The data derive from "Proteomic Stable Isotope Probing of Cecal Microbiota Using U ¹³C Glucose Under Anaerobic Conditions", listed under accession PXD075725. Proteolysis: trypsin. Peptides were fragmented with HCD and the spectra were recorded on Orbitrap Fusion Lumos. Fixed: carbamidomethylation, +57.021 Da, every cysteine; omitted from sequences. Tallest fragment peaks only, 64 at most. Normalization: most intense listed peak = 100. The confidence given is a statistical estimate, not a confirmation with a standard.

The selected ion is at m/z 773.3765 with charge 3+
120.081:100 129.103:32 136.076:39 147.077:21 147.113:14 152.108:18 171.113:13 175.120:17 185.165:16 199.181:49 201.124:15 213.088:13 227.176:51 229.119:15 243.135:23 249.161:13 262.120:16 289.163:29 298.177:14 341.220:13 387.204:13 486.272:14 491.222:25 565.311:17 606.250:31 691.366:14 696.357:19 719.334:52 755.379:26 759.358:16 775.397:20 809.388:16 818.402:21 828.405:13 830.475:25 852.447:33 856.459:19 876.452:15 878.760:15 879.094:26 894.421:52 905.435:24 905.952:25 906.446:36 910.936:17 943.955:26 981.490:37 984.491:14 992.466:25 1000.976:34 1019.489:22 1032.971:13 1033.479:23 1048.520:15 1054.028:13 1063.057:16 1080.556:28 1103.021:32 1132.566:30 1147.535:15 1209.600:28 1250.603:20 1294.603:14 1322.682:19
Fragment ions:
mz,ion
175.120,y_1 +R
289.163,y_2 +N
491.222,y_4 +SD
606.250,y_5 +D
719.334,y_6 +L
818.402,y_7 +V
905.435,y_8 +S
1147.535,y_10 +NQ
1294.603,y_11 +F
894.421,y_15 2+
943.955,y_16 2+ +V
1000.976,y_17 2+ +N
1103.021,y_19 2+ +GF
171.113,b_2 +LG
992.466,y_17-NH3 2+
905.952,b_16-NH3 2+
120.081,imm. F
906.446,b_16-NH3 2+ isotope
Candidate: LGFNVNELHFNQSVLDSDNR
Reliability: 0.99
Monoisotopic mass: 2317.1087 Da
Explained intensity: 37%
Bonds covered: 14 of 19
Observed mass: 2317.108 Da